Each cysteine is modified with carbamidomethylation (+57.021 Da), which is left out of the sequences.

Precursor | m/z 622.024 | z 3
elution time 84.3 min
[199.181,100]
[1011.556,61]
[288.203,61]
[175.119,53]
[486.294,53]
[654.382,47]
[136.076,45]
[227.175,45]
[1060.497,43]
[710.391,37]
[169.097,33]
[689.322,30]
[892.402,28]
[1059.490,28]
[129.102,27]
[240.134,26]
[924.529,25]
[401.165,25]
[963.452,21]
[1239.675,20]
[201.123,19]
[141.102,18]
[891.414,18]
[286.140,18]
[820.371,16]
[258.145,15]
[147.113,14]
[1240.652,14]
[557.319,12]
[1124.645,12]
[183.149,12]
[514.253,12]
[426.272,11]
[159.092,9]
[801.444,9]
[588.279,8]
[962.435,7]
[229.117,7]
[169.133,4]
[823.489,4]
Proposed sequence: IIIDGIDISTLGLHDLR [0.99]
PTMs: none; Formula: C83H142N22O26; Explained intensity: 44%; Cleavages seen: 9 of 16; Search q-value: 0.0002
Peak identities:
175.119,y(1)
199.181,a(2)
227.175,b(2)
286.140,internal-IDG
288.203,y(2)
401.165,internal-DGID
710.391,y(6)
823.489,y(7)
924.529,y(8)
1011.556,y(9)
1124.645,y(10)
1239.675,y(11)

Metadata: Organism: Arabidopsis thaliana. Sample details: strain: Col-0; material: roots; treatment: naphthyl acetic acid; dose: 5 µM; time: 3 days after treatment (17 days growth); medium: 0.3x Murashige and Skoog, 1% sucrose, liquid; extract: anti-GFP co-immunoprecipitation of crosslinked microsomes. Digestion was done with trypsin. Which instrument? Q Exactive.